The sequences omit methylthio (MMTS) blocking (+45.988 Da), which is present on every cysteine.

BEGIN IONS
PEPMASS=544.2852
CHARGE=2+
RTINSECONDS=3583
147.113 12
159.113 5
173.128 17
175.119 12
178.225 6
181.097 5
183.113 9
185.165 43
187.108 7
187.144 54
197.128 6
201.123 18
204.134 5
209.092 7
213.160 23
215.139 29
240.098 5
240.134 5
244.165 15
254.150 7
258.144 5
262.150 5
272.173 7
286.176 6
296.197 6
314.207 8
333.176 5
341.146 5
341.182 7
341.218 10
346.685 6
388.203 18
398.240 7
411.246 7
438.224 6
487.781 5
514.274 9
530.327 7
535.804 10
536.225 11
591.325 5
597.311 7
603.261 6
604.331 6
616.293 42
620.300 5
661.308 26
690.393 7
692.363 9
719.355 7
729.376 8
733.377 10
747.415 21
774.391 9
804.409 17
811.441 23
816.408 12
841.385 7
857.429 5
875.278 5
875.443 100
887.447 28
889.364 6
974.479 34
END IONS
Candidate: ISASLPNEEK
Estimated confidence: 0.99
PTMs: none
Precursor error: +0.1 ppm
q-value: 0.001
Explained peaks: y1 at 147.113; a2 at 173.128; b2-H2O at 183.113; b2 at 201.123; a3 at 244.165; b3-H2O at 254.150; y2-H2O at 258.144; internal PNE at 341.146; b4-H2O at 341.182; y5 at 616.293; y6 at 729.376; y7 at 816.408; y8 at 887.447; y9 at 974.479

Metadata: The material is from Mus musculus. The sample: strain: TSGFP trophoblast stem cell line; material: trophoblast stem cells; genotype: Tbl1x-3xFlag overexpression; treatment: PD0325901; dose: 3 µM; extract: anti-FLAG co-immunoprecipitation of nuclear extract, on-bead digest; method: Orbitrap Fusion Lumos. Proteins were subjected to digestion with trypsin. The fragments were produced by HCD.